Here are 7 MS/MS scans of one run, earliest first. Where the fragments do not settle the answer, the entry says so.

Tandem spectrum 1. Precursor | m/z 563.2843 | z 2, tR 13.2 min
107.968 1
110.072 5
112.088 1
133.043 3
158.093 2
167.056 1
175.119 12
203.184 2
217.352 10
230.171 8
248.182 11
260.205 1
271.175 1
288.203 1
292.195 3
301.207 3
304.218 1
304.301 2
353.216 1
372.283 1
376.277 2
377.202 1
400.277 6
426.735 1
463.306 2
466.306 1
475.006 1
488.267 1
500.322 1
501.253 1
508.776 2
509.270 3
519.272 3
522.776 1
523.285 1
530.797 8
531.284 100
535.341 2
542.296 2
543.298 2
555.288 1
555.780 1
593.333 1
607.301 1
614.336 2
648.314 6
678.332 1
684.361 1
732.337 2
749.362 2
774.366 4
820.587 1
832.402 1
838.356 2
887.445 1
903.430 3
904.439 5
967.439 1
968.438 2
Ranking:
1. [TMT6plex]-M[Oxidation]TEAC[Carbamidomethyl]IR: 0.90
Modifications: a TMT 6/10/11-plex tag on the N-terminus, oxidation on M1 and carbamidomethylation on C5; Protein: Nuclear factor NF-kappa-B p105 subunit (Nfkb1, Q63369); Protein's organism: Rattus norvegicus; Order not shown by the fragments: none
Annotated peaks:
107.968 1 ?
110.072 5 ?
112.088 1 imm R-NH3
133.043 3 imm C(cam)
158.093 2 y1-NH3
167.056 1 ?
175.119 12 y1
203.184 2 ?
217.352 10 ?
230.171 8 whole tag
248.182 11 ?
260.205 1 ?
271.175 1 y2-NH3
288.203 1 y2
292.195 3 ?
301.207 3 ?
304.218 1 ?
304.301 2 ?
353.216 1 ?
372.283 1 ?
376.277 2 ?
377.202 1 b1
400.277 6 ?
426.735 1 ?
463.306 2 ?
466.306 1 ?
475.006 1 ?
488.267 1 ?
500.322 1 ?
501.253 1 ?
508.776 2 ?
509.270 3 ?
519.272 3 y4
522.776 1 ?
523.285 1 ?
530.797 8 ?
531.284 100 precursor-CH4SO^2
535.341 2 ?
542.296 2 ?
543.298 2 b3-CH4SO
555.288 1 ?
555.780 1 ?
593.333 1 ?
607.301 1 b3
614.336 2 b4-CH4SO
648.314 6 y5
678.332 1 b4
684.361 1 ?
732.337 2 y6-NH3
749.362 2 y6
774.366 4 b5-CH4SO
820.587 1 ?
832.402 1 ?
838.356 2 b5
887.445 1 b6-CH4SO
903.430 3 ?
904.439 5 ?
967.439 1 ?
968.438 2 ?

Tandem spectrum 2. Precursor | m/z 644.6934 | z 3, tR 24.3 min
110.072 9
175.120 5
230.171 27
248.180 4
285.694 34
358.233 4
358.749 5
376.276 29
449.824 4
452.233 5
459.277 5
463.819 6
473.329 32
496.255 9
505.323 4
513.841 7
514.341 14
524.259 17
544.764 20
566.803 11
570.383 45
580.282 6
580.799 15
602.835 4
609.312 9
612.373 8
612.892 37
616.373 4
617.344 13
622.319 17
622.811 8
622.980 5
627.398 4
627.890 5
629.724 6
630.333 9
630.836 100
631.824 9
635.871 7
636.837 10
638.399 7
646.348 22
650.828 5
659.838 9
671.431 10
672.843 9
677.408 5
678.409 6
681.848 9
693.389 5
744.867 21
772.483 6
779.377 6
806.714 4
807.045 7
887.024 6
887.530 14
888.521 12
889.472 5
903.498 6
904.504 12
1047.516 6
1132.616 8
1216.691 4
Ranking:
1. [TMT6plex]-RQEMESGITTPPK[TMT6plex]: 0.99
Modifications: a TMT 6/10/11-plex tag on the N-terminus and a TMT 6/10/11-plex tag on K13; Protein: Neurofibromin (Nf1, P97526); Protein's organism: Rattus norvegicus; Order not shown by the fragments: R1-E5, S6-G7
Annotated peaks:
110.072 9 ?
175.120 5 ?
230.171 27 whole tag
248.180 4 ?
285.694 34 y3^2
358.233 4 ?
358.749 5 ?
376.276 29 y1
449.824 4 ?
452.233 5 b5^2
459.277 5 ?
463.819 6 ?
473.329 32 y2
496.255 9 ?
505.323 4 ?
513.841 7 ?
514.341 14 ?
524.259 17 b7^2
544.764 20 ?
566.803 11 ?
570.383 45 y3
580.282 6 ?
580.799 15 b8^2
602.835 4 ?
609.312 9 ?
612.373 8 ?
612.892 37 ?
616.373 4 ?
617.344 13 ?
622.319 17 b9-H2O^2
622.811 8 b9-NH3^2
622.980 5 ?
627.398 4 ?
627.890 5 ?
629.724 6 ?
630.333 9 ?
630.836 100 ?
631.824 9 ?
635.871 7 ?
636.837 10 y10-NH3^2
638.399 7 ?
646.348 22 ?
650.828 5 ?
659.838 9 ?
671.431 10 y4
672.843 9 b10-H2O^2
677.408 5 ?
678.409 6 ?
681.848 9 b10^2
693.389 5 ?
744.867 21 ?
772.483 6 y5
779.377 6 ?
806.714 4 ?
807.045 7 ?
887.024 6 ?
887.530 14 ?
888.521 12 ?
889.472 5 ?
903.498 6 ?
904.504 12 ?
1047.516 6 b7
1132.616 8 ?
1216.691 4 ?

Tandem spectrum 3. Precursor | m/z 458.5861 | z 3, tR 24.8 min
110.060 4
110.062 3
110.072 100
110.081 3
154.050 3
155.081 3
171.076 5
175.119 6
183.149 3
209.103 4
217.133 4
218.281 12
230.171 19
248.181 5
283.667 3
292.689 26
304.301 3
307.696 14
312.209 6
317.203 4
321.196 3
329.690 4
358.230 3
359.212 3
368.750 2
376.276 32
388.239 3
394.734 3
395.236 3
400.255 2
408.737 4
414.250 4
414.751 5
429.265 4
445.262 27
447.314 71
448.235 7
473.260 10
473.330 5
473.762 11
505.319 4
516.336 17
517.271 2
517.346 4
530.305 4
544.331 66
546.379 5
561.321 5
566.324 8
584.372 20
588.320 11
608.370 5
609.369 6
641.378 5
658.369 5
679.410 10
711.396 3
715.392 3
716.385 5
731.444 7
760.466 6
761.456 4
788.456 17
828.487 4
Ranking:
1. [TMT6plex]-EASAAGPIIC[Carbamidomethyl]R: 0.90
Modifications: a TMT 6/10/11-plex tag on the N-terminus and carbamidomethylation on C10; Protein: Proton myo-inositol cotransporter (Slc2a13, Q921A2); Protein's organism: Rattus norvegicus; Order not shown by the fragments: A2-A4, I9-C10
Annotated peaks:
110.060 4 ?
110.062 3 ?
110.072 100 ?
110.081 3 ?
154.050 3 ?
155.081 3 ?
171.076 5 ?
175.119 6 y1
183.149 3 ?
209.103 4 ?
217.133 4 ?
218.281 12 ?
230.171 19 whole tag
248.181 5 ?
283.667 3 ?
292.689 26 ?
304.301 3 ?
307.696 14 ?
312.209 6 ?
317.203 4 ?
321.196 3 ?
329.690 4 y5^2
358.230 3 ?
359.212 3 b1
368.750 2 ?
376.276 32 ?
388.239 3 ?
394.734 3 ?
395.236 3 ?
400.255 2 ?
408.737 4 ?
414.250 4 ?
414.751 5 ?
429.265 4 ?
445.262 27 ?
447.314 71 ?
448.235 7 y3
473.260 10 ?
473.330 5 ?
473.762 11 ?
505.319 4 ?
516.336 17 ?
517.271 2 ?
517.346 4 ?
530.305 4 ?
544.331 66 ?
546.379 5 ?
561.321 5 y4
566.324 8 ?
584.372 20 ?
588.320 11 b4
608.370 5 ?
609.369 6 ?
641.378 5 ?
658.369 5 y5
679.410 10 ?
711.396 3 ?
715.392 3 y6
716.385 5 b6
731.444 7 ?
760.466 6 ?
761.456 4 ?
788.456 17 ?
828.487 4 ?
Probably mixed in: [TMT6plex]-SAGVPFHAK[TMT6plex], charge 3, m/z 457.94; its peaks: y1 376.276, b2 388.239, b3 445.262, y2 447.314, b4 544.331, y3 584.372, b5 641.378, y4 731.444, b6 788.456

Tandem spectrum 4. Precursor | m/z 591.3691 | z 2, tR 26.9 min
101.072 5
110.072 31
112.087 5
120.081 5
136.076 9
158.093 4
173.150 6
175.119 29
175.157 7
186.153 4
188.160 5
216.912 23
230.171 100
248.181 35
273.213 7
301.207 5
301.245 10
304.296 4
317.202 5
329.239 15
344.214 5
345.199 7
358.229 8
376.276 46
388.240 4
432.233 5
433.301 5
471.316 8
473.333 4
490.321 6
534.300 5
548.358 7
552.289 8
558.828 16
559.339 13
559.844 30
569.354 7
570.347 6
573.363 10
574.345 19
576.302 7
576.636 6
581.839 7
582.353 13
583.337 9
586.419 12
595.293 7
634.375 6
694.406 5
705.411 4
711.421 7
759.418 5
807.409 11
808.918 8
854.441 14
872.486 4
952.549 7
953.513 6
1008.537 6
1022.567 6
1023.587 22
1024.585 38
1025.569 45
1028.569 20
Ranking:
1. [TMT6plex]-GALYATK[TMT6plex]: 0.90
Modifications: a TMT 6/10/11-plex tag on the N-terminus and a TMT 6/10/11-plex tag on K7; Order not shown by the fragments: G1-A2
Annotated peaks:
101.072 5 ?
110.072 31 ?
112.087 5 ?
120.081 5 ?
136.076 9 imm Y
158.093 4 ?
173.150 6 ?
175.119 29 ?
175.157 7 ?
186.153 4 ?
188.160 5 ?
216.912 23 ?
230.171 100 whole tag
248.181 35 ?
273.213 7 ?
301.207 5 ?
301.245 10 ?
304.296 4 ?
317.202 5 ?
329.239 15 ?
344.214 5 ?
345.199 7 ?
358.229 8 b2
376.276 46 y1
388.240 4 ?
432.233 5 ?
433.301 5 ?
471.316 8 b3
473.333 4 ?
490.321 6 ?
534.300 5 ?
548.358 7 y3
552.289 8 ?
558.828 16 ?
559.339 13 ?
559.844 30 ?
569.354 7 ?
570.347 6 ?
573.363 10 ?
574.345 19 ?
576.302 7 ?
576.636 6 ?
581.839 7 ?
582.353 13 precursor-H2O^2
583.337 9 ?
586.419 12 ?
595.293 7 ?
634.375 6 b4
694.406 5 y4-NH3
705.411 4 b5
711.421 7 y4
759.418 5 ?
807.409 11 ?
808.918 8 ?
854.441 14 ?
872.486 4 ?
952.549 7 ?
953.513 6 ?
1008.537 6 ?
1022.567 6 ?
1023.587 22 ?
1024.585 38 ?
1025.569 45 ?
1028.569 20 ?

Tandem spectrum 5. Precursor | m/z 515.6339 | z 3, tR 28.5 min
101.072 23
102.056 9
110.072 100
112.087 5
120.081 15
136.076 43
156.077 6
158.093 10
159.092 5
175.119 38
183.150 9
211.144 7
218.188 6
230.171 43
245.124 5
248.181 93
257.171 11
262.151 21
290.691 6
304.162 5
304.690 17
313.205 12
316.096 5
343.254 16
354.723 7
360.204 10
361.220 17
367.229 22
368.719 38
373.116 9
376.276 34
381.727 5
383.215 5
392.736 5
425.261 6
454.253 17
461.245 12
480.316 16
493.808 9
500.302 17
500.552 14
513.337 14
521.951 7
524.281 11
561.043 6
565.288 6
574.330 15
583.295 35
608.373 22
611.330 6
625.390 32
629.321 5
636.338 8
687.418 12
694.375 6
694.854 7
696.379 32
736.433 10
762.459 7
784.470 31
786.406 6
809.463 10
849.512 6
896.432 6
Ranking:
1. [TMT6plex]-HLQQLIEAAHR: 0.99
Modifications: a TMT 6/10/11-plex tag on the N-terminus; Order not shown by the fragments: A9-H10
Annotated peaks:
101.072 23 imm Q
102.056 9 imm E
110.072 100 imm H
112.087 5 imm R-NH3
120.081 15 ?
136.076 43 ?
156.077 6 ?
158.093 10 y1-NH3
159.092 5 ?
175.119 38 y1
183.150 9 ?
211.144 7 ?
218.188 6 ?
230.171 43 whole tag
245.124 5 ?
248.181 93 ?
257.171 11 ?
262.151 21 ?
290.691 6 ?
304.162 5 ?
304.690 17 b3^2
313.205 12 ?
316.096 5 ?
343.254 16 ?
354.723 7 ?
360.204 10 b4-NH3^2
361.220 17 ?
367.229 22 b1
368.719 38 b4^2
373.116 9 ?
376.276 34 ?
381.727 5 ?
383.215 5 y3
392.736 5 ?
425.261 6 b5^2
454.253 17 y4
461.245 12 ?
480.316 16 b2
493.808 9 ?
500.302 17 ?
500.552 14 ?
513.337 14 ?
521.951 7 ?
524.281 11 ?
561.043 6 ?
565.288 6 y5-H2O
574.330 15 ?
583.295 35 y5
608.373 22 b3
611.330 6 ?
625.390 32 ?
629.321 5 ?
636.338 8 ?
687.418 12 ?
694.375 6 ?
694.854 7 ?
696.379 32 y6
736.433 10 b4
762.459 7 ?
784.470 31 ?
786.406 6 ?
809.463 10 y7
849.512 6 b5
896.432 6 ?
Probably mixed in: [TMT6plex]-LPANHPLLTGQR, charge 3, m/z 515.97; its peaks: y4 461.245, y5 574.330, b4 625.390, y6 687.418, y7 784.470

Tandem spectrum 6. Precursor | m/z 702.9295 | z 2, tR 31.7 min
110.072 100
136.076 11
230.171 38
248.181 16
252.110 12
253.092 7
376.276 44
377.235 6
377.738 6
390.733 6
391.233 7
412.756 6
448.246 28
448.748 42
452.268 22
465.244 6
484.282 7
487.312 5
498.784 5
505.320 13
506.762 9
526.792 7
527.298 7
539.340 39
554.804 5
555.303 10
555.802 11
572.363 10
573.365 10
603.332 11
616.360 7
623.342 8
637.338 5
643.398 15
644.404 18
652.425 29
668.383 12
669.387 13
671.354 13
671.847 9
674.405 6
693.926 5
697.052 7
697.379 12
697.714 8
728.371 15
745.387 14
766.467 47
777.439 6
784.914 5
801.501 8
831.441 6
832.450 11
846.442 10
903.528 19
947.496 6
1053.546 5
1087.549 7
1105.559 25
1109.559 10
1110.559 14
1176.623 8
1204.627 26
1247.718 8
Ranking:
1. [TMT6plex]-SSSLGPSALK[TMT6plex]: 0.60
Annotated peaks:
110.072 100 ?
136.076 11 ?
230.171 38 whole tag
248.181 16 ?
252.110 12 ?
253.092 7 ?
376.276 44 y1
377.235 6 ?
377.738 6 ?
390.733 6 ?
391.233 7 ?
412.756 6 ?
448.246 28 ?
448.748 42 ?
452.268 22 ?
465.244 6 ?
484.282 7 ?
487.312 5 ?
498.784 5 ?
505.320 13 ?
506.762 9 ?
526.792 7 ?
527.298 7 ?
539.340 39 ?
554.804 5 ?
555.303 10 ?
555.802 11 ?
572.363 10 ?
573.365 10 ?
603.332 11 ?
616.360 7 ?
623.342 8 ?
637.338 5 ?
643.398 15 ?
644.404 18 ?
652.425 29 ?
668.383 12 ?
669.387 13 ?
671.354 13 ?
671.847 9 ?
674.405 6 ?
693.926 5 precursor-H2O^2
697.052 7 ?
697.379 12 ?
697.714 8 ?
728.371 15 ?
745.387 14 ?
766.467 47 ?
777.439 6 ?
784.914 5 ?
801.501 8 y6
831.441 6 ?
832.450 11 ?
846.442 10 ?
903.528 19 ?
947.496 6 ?
1053.546 5 ?
1087.549 7 ?
1105.559 25 ?
1109.559 10 ?
1110.559 14 ?
1176.623 8 ?
1204.627 26 ?
1247.718 8 ?
Probably mixed in: [TMT6plex]-TIQAHDVGGYYYEK[TMT6plex], charge 3, m/z 701.37; its peaks: y2 505.320, b3 572.363, b4 643.398, y3 668.383, y4 831.441

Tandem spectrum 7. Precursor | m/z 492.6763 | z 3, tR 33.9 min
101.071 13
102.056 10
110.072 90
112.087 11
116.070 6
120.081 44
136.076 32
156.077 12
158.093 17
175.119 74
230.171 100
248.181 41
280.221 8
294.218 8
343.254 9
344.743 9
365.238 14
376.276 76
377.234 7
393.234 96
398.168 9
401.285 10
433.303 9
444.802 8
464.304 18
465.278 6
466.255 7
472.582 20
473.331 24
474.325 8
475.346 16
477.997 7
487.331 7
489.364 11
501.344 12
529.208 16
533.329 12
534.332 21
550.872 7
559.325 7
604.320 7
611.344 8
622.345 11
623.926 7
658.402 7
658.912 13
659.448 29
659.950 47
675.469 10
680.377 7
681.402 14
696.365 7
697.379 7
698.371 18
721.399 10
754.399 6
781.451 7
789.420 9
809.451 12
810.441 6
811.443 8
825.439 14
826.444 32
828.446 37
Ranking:
1. [TMT6plex]-K[TMT6plex]TLSLVK[TMT6plex]: 0.90
Modifications: a TMT 6/10/11-plex tag on the N-terminus, a TMT 6/10/11-plex tag on K1 and a TMT 6/10/11-plex tag on K7; Order not shown by the fragments: none
Annotated peaks:
101.071 13 ?
102.056 10 ?
110.072 90 ?
112.087 11 ?
116.070 6 ?
120.081 44 ?
136.076 32 ?
156.077 12 ?
158.093 17 ?
175.119 74 ?
230.171 100 whole tag
248.181 41 ?
280.221 8 ?
294.218 8 b1^2
343.254 9 ?
344.743 9 b2^2
365.238 14 ?
376.276 76 y1
377.234 7 ?
393.234 96 ?
398.168 9 ?
401.285 10 b3^2
433.303 9 ?
444.802 8 b4^2
464.304 18 ?
465.278 6 ?
466.255 7 ?
472.582 20 ?
473.331 24 ?
474.325 8 ?
475.346 16 y2
477.997 7 ?
487.331 7 ?
489.364 11 ?
501.344 12 b5^2
529.208 16 ?
533.329 12 ?
534.332 21 ?
550.872 7 b6^2
559.325 7 ?
604.320 7 ?
611.344 8 ?
622.345 11 ?
623.926 7 ?
658.402 7 ?
658.912 13 ?
659.448 29 ?
659.950 47 ?
675.469 10 y4
680.377 7 ?
681.402 14 ?
696.365 7 ?
697.379 7 ?
698.371 18 ?
721.399 10 ?
754.399 6 ?
781.451 7 ?
789.420 9 ?
809.451 12 ?
810.441 6 ?
811.443 8 ?
825.439 14 ?
826.444 32 ?
828.446 37 ?

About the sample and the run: The material is from Rattus norvegicus. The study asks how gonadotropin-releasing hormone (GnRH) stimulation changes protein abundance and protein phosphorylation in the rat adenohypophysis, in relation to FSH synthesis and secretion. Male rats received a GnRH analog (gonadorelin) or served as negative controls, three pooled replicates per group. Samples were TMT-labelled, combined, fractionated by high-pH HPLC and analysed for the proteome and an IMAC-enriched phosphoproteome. Sample details: material: adenohypophysis; multiplexed conditions: negative control and GnRH (gonadorelin) treated. Enzyme: trypsin. Fragment spectra were generated by HCD and measured on Q Exactive HF.